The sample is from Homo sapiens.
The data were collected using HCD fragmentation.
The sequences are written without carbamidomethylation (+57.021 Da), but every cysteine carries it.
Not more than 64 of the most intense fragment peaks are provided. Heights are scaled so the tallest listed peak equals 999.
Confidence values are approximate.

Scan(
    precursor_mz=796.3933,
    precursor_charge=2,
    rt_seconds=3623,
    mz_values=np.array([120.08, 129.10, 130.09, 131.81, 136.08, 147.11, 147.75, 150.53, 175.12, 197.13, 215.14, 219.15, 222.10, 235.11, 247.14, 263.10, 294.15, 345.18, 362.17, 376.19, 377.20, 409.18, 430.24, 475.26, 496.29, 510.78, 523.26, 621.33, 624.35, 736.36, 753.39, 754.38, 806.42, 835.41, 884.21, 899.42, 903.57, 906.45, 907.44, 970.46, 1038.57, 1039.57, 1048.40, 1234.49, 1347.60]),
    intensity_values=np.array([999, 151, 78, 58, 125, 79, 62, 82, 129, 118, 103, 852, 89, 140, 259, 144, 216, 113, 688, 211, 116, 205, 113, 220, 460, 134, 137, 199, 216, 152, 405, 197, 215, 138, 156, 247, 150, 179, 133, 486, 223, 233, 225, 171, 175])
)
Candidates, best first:
1) FVDFLAYDVLDM(+15.99)K, almost certain, 99%
Modifications: oxidation on M12
Theoretical neutral mass: 1590.7640 Da
Error: +5.1 ppm
Protein match: Glutathione S-transferase Mu 5 (GSTM5, P46439)
Species: Homo sapiens
Stretches of unproven order: F1-V2, F4-L5, V9-L10
Fragment assignments: {"120.08": "Imm-F", "129.10": "y1-H2O", "130.09": "y1-NH3", "136.08": "Imm-Y", "147.11": "y1", "219.15": "a2", "235.11": "int(AY)", "247.14": "b2", "263.10": "int(DF)", "294.15": "y2", "345.18": "y3-CH4SO", "362.17": "b3", "376.19": "int(DFL)", "409.18": "y3", "475.26": "int(VDFL)", "621.33": "y5", "736.36": "y6", "899.42": "y7", "970.46": "y8"}